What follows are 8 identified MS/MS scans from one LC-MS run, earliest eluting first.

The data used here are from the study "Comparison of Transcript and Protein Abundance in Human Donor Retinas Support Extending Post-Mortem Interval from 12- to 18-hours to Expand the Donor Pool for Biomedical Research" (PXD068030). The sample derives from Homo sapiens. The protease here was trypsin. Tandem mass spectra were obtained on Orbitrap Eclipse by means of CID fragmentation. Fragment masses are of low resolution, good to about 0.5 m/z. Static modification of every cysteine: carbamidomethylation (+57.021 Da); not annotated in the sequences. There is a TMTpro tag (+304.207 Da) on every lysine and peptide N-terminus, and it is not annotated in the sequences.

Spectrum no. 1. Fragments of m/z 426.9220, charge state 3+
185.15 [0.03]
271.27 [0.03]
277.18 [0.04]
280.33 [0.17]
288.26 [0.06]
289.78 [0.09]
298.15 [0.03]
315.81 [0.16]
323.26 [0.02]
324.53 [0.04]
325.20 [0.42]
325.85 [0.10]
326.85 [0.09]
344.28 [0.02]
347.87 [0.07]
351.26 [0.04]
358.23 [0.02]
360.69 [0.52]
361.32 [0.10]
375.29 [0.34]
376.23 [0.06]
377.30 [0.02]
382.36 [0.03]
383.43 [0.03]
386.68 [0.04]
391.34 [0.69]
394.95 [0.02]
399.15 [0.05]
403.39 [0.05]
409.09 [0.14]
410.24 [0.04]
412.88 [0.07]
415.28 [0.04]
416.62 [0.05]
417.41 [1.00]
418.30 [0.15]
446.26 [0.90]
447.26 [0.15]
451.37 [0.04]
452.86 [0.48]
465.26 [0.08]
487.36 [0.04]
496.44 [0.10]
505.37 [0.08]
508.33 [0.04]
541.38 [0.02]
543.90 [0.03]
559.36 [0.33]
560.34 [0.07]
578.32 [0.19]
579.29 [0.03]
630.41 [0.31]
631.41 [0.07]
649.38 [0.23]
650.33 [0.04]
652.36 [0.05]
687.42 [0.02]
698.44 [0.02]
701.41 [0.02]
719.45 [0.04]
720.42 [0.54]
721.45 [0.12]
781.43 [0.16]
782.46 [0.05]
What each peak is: 288.26 (y2) | 375.29 (y3) | 446.26 (y4) | 559.36 (y5) | 280.33 (y5^2) | 630.41 (y6) | 315.81 (y6^2) | 701.41 (y7) | 351.26 (y7^2) | 465.26 (b1) | 578.32 (b2) | 289.78 (b2^2) | 649.38 (b3) | 720.42 (b4) | 360.69 (b4^2) | 417.41 (b5^2) | 452.86 (b6^2) | 496.44 (b7^2) | 358.23 (y3-NH3) | 376.23 (y3 isotope) | 447.26 (y4 isotope) | 579.29 (b2 isotope) | 650.33 (b3 isotope) | 721.45 (b4 isotope)
Proposed peptide: CLAALASLR, 0.99
Formula: C49[13C]7H100N14[15N]2O15S; Monoisotopic mass: 1277.7450 Da; Precursor error: -0.7 ppm; Bond coverage: 7 of 8; Order not fixed by the main ion series: L8-R9

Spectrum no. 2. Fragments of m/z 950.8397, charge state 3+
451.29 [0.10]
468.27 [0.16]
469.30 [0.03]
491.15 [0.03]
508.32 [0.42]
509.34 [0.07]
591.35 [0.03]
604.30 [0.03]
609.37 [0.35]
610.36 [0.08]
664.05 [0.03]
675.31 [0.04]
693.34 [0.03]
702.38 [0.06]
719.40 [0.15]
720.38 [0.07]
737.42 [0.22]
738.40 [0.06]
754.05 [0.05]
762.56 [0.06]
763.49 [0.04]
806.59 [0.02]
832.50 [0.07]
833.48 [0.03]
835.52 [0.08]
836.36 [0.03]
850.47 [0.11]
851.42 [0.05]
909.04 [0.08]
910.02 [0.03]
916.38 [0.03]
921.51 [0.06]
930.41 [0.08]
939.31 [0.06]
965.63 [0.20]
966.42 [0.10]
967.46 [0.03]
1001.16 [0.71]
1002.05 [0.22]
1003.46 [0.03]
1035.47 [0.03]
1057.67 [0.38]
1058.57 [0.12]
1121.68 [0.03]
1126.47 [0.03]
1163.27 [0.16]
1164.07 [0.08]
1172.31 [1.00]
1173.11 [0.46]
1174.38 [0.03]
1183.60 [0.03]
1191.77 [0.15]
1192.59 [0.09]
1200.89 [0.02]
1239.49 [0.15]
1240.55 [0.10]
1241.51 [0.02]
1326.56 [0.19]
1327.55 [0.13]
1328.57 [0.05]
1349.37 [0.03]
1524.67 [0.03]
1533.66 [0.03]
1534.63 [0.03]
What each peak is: 451.29 (y1) | 508.32 (y2) | 609.37 (y3) | 737.42 (y4) | 850.47 (y5) | 921.51 (y6) | 806.59 (y12^2) | 468.27 (b1) | 693.34 (b3) | 1126.47 (b6) | 1239.49 (b7) | 1326.56 (b8) | 1524.67 (b10) | 909.04 (b12^2) | 965.63 (b13^2) | 1001.16 (b14^2) | 1057.67 (b15^2) | 1121.68 (b16^2) | 1172.31 (b17^2) | 591.35 (y3-H2O) | 719.40 (y4-H2O) | 832.50 (y5-H2O) | 675.31 (b3-H2O) | 1163.27 (b17-H2O^2) | 1191.77 (b18-H2O^2) | 469.30 (b1 isotope) | 509.34 (y2 isotope) | 610.36 (y3 isotope) | 738.40 (y4 isotope) | 851.42 (y5 isotope) | 1240.55 (b7 isotope) | 1327.55 (b8 isotope)
Proposed peptide: YPQCLCLSPTYELALQTGK, 0.99
Formula: C115[13C]14H206N26[15N]4O37S2; Monoisotopic mass: 2849.4953 Da; Precursor error: +0.7 ppm; Bond coverage: 13 of 18; Order not fixed by the main ion series: P2-Q3, C4-C6, P9-T10, Y11-E12

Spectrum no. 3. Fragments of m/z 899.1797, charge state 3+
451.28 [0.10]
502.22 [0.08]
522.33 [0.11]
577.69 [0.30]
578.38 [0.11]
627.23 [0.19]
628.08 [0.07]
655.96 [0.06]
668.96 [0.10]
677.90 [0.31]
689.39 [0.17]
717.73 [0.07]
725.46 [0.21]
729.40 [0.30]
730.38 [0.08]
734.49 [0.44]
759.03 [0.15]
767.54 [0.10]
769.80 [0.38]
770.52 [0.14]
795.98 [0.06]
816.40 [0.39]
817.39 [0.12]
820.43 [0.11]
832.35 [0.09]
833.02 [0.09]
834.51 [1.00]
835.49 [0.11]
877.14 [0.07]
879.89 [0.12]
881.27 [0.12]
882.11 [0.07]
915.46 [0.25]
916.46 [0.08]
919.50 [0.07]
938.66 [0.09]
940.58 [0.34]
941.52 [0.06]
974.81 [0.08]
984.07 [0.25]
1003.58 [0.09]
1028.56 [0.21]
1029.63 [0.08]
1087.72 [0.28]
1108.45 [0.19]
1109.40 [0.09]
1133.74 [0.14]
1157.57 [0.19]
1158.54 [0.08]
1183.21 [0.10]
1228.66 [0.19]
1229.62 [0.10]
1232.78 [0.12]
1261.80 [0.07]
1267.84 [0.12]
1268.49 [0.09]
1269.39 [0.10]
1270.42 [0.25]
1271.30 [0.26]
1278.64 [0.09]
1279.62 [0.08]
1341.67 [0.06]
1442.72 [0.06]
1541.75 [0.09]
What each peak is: 729.40 (y7) | 816.40 (y8) | 915.46 (y9) | 1028.56 (y10) | 1157.57 (y11) | 1228.66 (y12) | 1341.67 (y13) | 1442.72 (y14) | 1541.75 (y15) | 577.69 (b5^2) | 627.23 (b6^2) | 677.90 (b7^2) | 734.49 (b8^2) | 769.80 (b9^2) | 834.51 (b10^2) | 984.07 (b13^2) | 1133.74 (b16^2) | 1183.21 (b17^2) | 1232.78 (b18^2) | 1003.58 (b14-H2O^2) | 940.58 (a3 or b12^2) | 730.38 (y7 isotope) | 817.39 (y8 isotope) | 916.46 (y9 isotope) | 1029.63 (y10 isotope) | 1158.54 (y11 isotope) | 1229.62 (y12 isotope)
Proposed peptide: KACADVTLAELVSGLEVVGR, 0.99
Formula: C105[13C]14H205N27[15N]4O36S; Monoisotopic mass: 2694.5235 Da; Precursor error: -2.3 ppm; Bond coverage: 12 of 19; Order not fixed by the main ion series: K1-D5, G14-E16, G19-R20

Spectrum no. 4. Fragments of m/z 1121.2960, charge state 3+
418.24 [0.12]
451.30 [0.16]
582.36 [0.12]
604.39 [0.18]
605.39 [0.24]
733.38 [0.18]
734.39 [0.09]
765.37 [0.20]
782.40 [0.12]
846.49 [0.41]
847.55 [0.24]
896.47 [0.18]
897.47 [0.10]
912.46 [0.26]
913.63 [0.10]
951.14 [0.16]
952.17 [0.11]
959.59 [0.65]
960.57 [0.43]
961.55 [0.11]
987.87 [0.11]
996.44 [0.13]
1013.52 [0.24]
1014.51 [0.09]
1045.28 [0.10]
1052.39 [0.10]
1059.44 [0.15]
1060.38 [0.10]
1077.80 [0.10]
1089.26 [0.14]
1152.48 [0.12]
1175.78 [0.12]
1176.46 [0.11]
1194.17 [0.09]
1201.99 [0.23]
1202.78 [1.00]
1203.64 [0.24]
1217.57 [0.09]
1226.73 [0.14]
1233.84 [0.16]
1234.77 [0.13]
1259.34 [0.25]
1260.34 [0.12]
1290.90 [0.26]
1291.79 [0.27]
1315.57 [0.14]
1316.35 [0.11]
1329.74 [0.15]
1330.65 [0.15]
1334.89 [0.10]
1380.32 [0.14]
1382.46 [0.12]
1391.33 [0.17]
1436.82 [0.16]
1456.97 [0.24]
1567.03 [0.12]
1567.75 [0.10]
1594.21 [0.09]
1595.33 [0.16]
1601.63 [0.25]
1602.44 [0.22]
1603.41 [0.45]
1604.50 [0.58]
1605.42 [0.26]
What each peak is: 451.30 (y1) | 582.36 (y2) | 782.40 (y4) | 896.47 (y5) | 1059.44 (y6) | 1089.26 (y13^2) | 1201.99 (y15^2) | 604.39 (b3) | 733.38 (b4) | 846.49 (b5) | 959.59 (b6) | 987.87 (b12^2) | 1052.39 (b13^2) | 1233.84 (b16^2) | 1290.90 (b17^2) | 765.37 (y4-NH3) | 734.39 (b4 isotope) | 847.55 (b5 isotope) | 897.47 (y5 isotope) | 960.57 (b6 isotope) | 1060.38 (y6 isotope)
Proposed peptide: SVLELIPELNEKEEAYNSLMK, 0.99
Formula: C132[13C]21H252N28[15N]6O46S; Monoisotopic mass: 3360.8672 Da; Precursor error: -0.3 ppm; Bond coverage: 12 of 20; Order not fixed by the main ion series: S1-L3, P7-E8, L9-K12, E14-A15, S18-L19

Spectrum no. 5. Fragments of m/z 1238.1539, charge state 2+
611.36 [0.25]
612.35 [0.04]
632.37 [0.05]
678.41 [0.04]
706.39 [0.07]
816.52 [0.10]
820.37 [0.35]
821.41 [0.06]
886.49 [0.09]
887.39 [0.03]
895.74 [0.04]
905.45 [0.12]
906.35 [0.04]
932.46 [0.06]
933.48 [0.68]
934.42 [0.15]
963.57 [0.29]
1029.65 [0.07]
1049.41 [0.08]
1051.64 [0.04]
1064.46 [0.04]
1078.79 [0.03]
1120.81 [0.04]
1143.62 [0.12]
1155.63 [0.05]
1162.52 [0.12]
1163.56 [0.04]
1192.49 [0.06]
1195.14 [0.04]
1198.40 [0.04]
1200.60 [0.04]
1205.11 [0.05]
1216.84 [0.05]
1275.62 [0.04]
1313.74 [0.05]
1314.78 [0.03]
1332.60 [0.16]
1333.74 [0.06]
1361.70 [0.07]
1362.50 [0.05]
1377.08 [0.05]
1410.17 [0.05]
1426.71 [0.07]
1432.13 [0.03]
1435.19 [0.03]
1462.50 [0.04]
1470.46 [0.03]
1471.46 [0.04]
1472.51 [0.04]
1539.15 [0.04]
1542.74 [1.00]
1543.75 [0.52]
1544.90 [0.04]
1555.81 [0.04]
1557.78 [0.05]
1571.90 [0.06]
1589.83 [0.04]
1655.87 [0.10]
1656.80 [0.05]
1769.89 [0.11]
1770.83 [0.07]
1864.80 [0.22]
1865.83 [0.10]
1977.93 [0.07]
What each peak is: 611.36 (y5) | 886.49 (y7) | 1049.41 (y8) | 1162.52 (y9) | 1275.62 (y10) | 1332.60 (y11) | 1542.74 (y13) | 1655.87 (y14) | 1769.89 (y15) | 706.39 (b4) | 820.37 (b5) | 933.48 (b6) | 1143.62 (b8) | 1200.60 (b9) | 1313.74 (b10) | 1426.71 (b11) | 1589.83 (b12) | 1864.80 (b14) | 1977.93 (b15) | 1571.90 (b12-H2O) | 678.41 (a4) | 905.45 (a6) | 612.35 (y5 isotope) | 821.41 (b5 isotope) | 887.39 (y7 isotope) | 934.42 (b6 isotope) | 1163.56 (y9 isotope) | 1314.78 (b10 isotope) | 1333.74 (y11 isotope) | 1543.75 (y13 isotope) | 1656.80 (y14 isotope) | 1770.83 (y15 isotope) | 1865.83 (b14 isotope)
Proposed peptide: SAGWNIPIGLLYCDLPEPR, 0.99
Formula: C107[13C]7H176N26[15N]2O31S; Monoisotopic mass: 2474.2953 Da; Precursor error: -0.8 ppm; Bond coverage: 10 of 18; Order not fixed by the main ion series: S1-W4, P7-I8, C13-D14, P16-R19

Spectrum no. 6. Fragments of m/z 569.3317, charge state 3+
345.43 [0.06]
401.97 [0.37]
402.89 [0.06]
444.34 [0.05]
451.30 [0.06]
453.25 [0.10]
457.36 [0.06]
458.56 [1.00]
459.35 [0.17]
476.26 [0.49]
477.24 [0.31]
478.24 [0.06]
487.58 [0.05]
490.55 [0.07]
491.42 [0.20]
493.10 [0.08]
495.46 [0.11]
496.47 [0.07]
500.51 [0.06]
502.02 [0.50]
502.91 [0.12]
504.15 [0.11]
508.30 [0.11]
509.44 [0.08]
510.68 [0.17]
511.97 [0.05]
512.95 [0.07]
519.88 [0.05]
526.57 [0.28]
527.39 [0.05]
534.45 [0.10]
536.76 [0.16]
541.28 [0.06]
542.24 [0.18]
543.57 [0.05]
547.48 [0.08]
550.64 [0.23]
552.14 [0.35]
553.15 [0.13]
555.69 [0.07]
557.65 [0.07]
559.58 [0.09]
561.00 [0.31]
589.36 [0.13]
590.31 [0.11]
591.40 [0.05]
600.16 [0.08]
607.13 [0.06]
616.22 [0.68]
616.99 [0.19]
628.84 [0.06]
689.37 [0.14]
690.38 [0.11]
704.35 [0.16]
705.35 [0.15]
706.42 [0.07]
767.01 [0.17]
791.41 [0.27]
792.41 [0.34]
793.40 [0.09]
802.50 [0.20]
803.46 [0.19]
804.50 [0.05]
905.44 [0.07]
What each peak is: 476.26 (y4) | 589.36 (y5) | 704.35 (y6) | 791.41 (y7) | 689.37 (b4) | 802.50 (b5) | 458.56 (b6^2) | 502.02 (b7^2) | 559.58 (b8^2) | 616.22 (b9^2)
Proposed peptide: IAEALLSDLPGFR, 0.99
Formula: C72[13C]7H129N17[15N]2O22; Monoisotopic mass: 1704.9735 Da; Precursor error: -0.1 ppm; Bond coverage: 6 of 12; Order not fixed by the main ion series: I1-A4, P10-R13

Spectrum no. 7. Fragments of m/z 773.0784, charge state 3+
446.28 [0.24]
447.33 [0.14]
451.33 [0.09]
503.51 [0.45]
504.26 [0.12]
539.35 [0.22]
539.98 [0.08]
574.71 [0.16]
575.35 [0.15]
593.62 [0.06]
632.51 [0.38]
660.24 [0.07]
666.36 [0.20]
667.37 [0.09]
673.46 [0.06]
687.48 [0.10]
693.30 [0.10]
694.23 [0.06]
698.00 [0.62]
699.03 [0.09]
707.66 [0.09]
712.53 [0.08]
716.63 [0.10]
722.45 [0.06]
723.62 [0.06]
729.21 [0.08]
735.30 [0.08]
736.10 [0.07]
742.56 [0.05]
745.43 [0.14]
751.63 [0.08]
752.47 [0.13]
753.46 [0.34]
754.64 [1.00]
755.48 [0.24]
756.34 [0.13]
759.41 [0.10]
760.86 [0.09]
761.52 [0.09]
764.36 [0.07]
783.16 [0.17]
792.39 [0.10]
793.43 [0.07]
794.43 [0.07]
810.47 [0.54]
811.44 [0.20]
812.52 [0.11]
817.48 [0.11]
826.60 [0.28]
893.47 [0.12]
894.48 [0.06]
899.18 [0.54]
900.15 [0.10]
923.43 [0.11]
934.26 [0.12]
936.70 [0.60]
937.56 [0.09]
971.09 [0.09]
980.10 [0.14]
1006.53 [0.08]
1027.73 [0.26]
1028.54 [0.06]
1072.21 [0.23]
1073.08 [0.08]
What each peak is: 446.28 (y4) | 503.51 (y5) | 666.36 (y6) | 753.46 (y7) | 810.47 (y8) | 923.43 (y9) | 794.43 (b5) | 893.47 (b6) | 632.51 (b10^2) | 698.00 (b11^2) | 754.64 (b12^2) | 783.16 (b13^2) | 826.60 (b14^2) | 936.70 (b16^2) | 980.10 (b17^2) | 1072.21 (b19^2) | 899.18 (b15-H2O^2) | 1027.73 (b18-H2O^2) | 667.37 (y6 isotope) | 811.44 (y8 isotope) | 894.48 (b6 isotope)
Proposed peptide: FEGGVVIAADMLGSYGSLAR, 0.99
Formula: C97[13C]7H166N24[15N]2O31S; Monoisotopic mass: 2316.2109 Da; Precursor error: +1.1 ppm; Bond coverage: 11 of 19; Order not fixed by the main ion series: F1-V5, I7-D10, L18-A19

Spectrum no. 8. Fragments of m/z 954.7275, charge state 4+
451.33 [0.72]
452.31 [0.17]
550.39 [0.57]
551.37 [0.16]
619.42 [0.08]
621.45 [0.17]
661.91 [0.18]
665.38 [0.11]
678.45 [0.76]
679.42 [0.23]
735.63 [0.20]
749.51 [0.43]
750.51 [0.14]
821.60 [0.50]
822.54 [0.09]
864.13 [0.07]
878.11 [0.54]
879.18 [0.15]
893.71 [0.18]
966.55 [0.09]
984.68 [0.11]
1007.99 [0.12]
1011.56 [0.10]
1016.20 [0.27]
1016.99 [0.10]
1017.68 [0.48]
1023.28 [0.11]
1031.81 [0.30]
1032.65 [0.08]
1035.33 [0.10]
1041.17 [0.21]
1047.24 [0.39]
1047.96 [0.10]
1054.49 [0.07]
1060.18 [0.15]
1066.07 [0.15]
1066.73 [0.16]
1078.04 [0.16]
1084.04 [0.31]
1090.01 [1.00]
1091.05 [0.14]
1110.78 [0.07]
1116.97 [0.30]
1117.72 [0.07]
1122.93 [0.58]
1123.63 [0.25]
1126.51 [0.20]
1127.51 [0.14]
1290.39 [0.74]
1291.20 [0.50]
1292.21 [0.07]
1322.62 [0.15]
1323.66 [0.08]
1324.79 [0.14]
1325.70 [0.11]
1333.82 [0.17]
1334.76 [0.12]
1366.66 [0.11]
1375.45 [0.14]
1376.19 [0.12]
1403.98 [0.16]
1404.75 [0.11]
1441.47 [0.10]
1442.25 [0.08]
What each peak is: 451.33 (y1) | 550.39 (y2) | 621.45 (y3) | 678.45 (y4) | 749.51 (y5) | 619.42 (y11^2) | 893.71 (y15^2) | 1031.81 (y17^2) | 665.38 (b3) | 966.55 (b6) | 1126.51 (b7) | 1322.62 (b9) | 821.60 (b12^2) | 878.11 (b13^2) | 1016.20 (b15^2) | 1090.01 (b16^2) | 1290.39 (b19^2) | 1441.47 (b23^2) | 1324.79 (b20-H2O^2) | 1333.82 (b20^2 or y12-NH3) | 551.37 (y2 isotope) | 679.42 (y4 isotope) | 750.51 (y5 isotope) | 1127.51 (b7 isotope) | 1323.66 (b9 isotope)
Proposed peptide: FNVGEDCPVFDGLFEFCQLSTGGSVAGAVK, 0.90
Formula: C158[13C]14H261N37[15N]4O52S2; Monoisotopic mass: 3814.8832 Da; Precursor error: -0.6 ppm; Bond coverage: 15 of 29; Order not fixed by the main ion series: F1-V3, G4-D6, P8-V9, F10-G12, F14-E15, C17-L19, S20-G23, S24-V25